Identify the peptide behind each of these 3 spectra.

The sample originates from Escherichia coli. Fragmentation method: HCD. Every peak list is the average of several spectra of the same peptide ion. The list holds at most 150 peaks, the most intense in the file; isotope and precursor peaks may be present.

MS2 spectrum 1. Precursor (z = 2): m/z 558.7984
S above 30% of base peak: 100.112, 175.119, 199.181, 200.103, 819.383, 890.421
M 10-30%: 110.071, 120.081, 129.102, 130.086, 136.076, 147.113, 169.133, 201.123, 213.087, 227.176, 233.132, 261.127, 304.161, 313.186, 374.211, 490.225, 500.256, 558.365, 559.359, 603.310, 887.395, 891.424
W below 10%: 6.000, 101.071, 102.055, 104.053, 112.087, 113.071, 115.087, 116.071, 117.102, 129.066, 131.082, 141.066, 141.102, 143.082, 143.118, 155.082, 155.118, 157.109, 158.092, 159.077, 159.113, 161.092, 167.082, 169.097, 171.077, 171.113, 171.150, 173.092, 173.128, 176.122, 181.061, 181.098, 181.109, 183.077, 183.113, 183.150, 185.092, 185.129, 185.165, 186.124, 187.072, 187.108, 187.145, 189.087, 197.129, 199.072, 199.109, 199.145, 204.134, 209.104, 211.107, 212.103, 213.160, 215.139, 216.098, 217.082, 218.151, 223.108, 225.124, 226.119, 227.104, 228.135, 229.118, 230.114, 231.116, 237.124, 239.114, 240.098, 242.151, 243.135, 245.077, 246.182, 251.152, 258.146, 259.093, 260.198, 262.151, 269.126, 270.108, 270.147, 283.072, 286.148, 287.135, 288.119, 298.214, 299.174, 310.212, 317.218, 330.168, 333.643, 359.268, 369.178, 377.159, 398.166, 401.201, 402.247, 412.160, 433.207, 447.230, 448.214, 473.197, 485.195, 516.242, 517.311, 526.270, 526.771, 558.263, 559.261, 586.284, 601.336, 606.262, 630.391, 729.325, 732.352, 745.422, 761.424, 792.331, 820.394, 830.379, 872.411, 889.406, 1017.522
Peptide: VI[Methyl]ASELGEER
P(correct): 0.99
Matched intensity: 38%
Protein match: Malate synthase A (aceB, P08997)
Order taken from the database: none
Fragment annotation: imm E 102.06, imm R-NH3 112.09, y1-H2O 157.11, y1-NH3 158.09, y1 175.12, y1 13C 176.12, a2 199.18, b2 227.18, internal-ASE-H2O 270.11, y2-H2O 286.15, y2-NH3 287.14, internal-ASE 288.12, b3 298.21, y2 304.16, internal-SEL 330.17, internal-ASEL 401.20, y3 433.21, y4-NH3 473.20, y4 490.23, y9-H2O^2 500.26, y5-NH3 586.28, y5 603.31, y6 732.35, y7 819.38, y7 13C 820.39, y8-H2O 872.41, y8 890.42, y8 13C 891.42, y9 1017.52

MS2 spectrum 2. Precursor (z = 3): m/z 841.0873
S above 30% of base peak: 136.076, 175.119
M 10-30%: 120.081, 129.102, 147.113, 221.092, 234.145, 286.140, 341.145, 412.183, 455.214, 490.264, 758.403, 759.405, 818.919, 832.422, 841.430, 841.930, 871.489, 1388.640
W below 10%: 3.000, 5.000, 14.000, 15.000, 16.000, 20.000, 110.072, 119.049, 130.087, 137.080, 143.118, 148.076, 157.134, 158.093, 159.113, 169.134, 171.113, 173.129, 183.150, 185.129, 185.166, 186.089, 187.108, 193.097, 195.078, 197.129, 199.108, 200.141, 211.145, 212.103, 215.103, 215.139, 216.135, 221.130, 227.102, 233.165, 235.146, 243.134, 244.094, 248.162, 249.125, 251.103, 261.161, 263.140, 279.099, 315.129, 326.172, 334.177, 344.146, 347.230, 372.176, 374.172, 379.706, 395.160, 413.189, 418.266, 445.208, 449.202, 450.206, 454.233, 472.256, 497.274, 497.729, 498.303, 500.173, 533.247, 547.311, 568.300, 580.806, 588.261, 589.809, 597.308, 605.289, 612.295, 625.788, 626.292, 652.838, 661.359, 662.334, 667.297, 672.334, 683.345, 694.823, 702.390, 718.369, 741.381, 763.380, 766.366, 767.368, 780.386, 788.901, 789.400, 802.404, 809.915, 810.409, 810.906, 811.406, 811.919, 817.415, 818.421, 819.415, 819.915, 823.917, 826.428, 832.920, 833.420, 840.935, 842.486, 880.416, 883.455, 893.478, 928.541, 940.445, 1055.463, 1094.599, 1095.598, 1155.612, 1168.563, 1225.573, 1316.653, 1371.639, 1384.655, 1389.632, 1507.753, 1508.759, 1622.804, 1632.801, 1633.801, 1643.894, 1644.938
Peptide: YGLDVELVTFNDYVLPNEALSK and a sodium ion in place of a proton (+21.982 Da), position not fixed by the fragments
P(correct): 0.99
Protein match: D-methionine-binding lipoprotein MetQ (metQ, P28635)
Fragment annotation: imm F 120.08, y1-H2O 129.10, y1-NH3 130.09, imm Y 136.08, imm Y 13C 137.08, y1 147.11, a2 193.10, y2-H2O 216.14, b2 221.09, y2 234.15, y2 13C 235.15, internal-GLD 286.14, internal-NEA 315.13, b3 334.18, internal-PNE 341.15, internal-DVE 344.15, y3 347.23, y7^2 379.71, internal-PNEA 412.18, internal-PNEA 13C 413.19, y4 418.27, b4 449.20, b4 13C 450.21, internal-LPNE 454.23, internal-TFND[Cation:Na] 500.17, y5 547.31, internal-PNEALS 612.30, y6 661.36, y7-NH3 741.38, y7 758.40, y7 13C 759.41, y13^2 766.37, y8 871.49, y12 1384.66, b12 1388.64, b12 13C 1389.63, y14 1632.80, y14 13C 1633.80

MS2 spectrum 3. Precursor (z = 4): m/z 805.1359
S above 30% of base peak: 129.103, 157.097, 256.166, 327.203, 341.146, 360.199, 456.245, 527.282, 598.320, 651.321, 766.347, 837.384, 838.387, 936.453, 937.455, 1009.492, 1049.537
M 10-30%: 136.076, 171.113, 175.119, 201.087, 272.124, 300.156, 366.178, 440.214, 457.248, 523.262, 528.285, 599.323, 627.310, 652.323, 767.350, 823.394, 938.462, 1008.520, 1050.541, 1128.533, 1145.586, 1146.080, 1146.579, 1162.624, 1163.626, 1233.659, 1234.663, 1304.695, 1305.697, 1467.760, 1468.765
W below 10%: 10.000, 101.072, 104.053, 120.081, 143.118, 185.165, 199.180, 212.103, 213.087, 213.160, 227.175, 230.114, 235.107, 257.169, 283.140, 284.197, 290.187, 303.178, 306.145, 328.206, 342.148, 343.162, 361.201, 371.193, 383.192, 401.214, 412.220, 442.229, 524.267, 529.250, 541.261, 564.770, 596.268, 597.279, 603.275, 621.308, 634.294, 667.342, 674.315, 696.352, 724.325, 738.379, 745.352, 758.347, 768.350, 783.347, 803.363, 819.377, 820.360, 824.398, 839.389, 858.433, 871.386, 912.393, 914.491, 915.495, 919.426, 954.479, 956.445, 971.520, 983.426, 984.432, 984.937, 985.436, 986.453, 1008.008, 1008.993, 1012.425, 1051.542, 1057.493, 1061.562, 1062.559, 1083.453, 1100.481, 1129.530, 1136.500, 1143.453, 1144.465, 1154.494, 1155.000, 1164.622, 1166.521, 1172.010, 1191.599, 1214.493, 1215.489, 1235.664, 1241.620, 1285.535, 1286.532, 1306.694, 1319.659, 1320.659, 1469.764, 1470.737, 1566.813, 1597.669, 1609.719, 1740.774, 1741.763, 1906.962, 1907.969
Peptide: EGETIHNM[Oxidation]PGGATPDQVYAALLVADQYGQR
P(correct): 0.98
Matched intensity: 53%
Protein match: Glycerol dehydrogenase (gldA, P0A9S5)
Order taken from the database: E1-M8, P9-T13, P14-Q16
Fragment annotation: imm Q 101.07, imm M 104.05, imm Y 136.08, y1 175.12, internal-PGG 212.10, internal-GAT 230.11, internal-AAL 256.17, internal-AAL 13C 257.17, internal-PGGA 283.14, internal-LVA 284.20, y2 303.18, internal-YAA 306.15, internal-PDQ 341.15, internal-PDQ 13C 342.15, internal-DQV 343.16, y3 360.20, y3 13C 361.20, internal-PDQV 440.21, y4 523.26, y4 13C 524.27, internal-PDQVY 603.28, y5-NH3 634.29, y5 651.32, y5 13C 652.32, internal-PDQVYA 674.32, y6 766.35, y6 13C 767.35, y6 13C2 768.35, y7-H2O 819.38, y7-NH3 820.36, y7 837.38, y7 13C 838.39, y7 13C2 839.39, y8-NH3 919.43, y8 936.45, y8 13C 937.46, y8 13C2 938.46, y9 1049.54, y9 13C 1050.54, y9 13C2 1051.54, y22^2 1145.59, y22^2 13C 1146.08, y22^2 13C2 1146.58, y10 1162.62, y10 13C 1163.63, y10 13C2 1164.62, y11 1233.66, y11 13C 1234.66, y11 13C2 1235.66, y12 1304.70, y12 13C 1305.70, y12 13C2 1306.69, y13 1467.76, y13 13C 1468.77, y13 13C2 1469.76, y14 1566.81, y17 1906.96, y17 13C 1907.97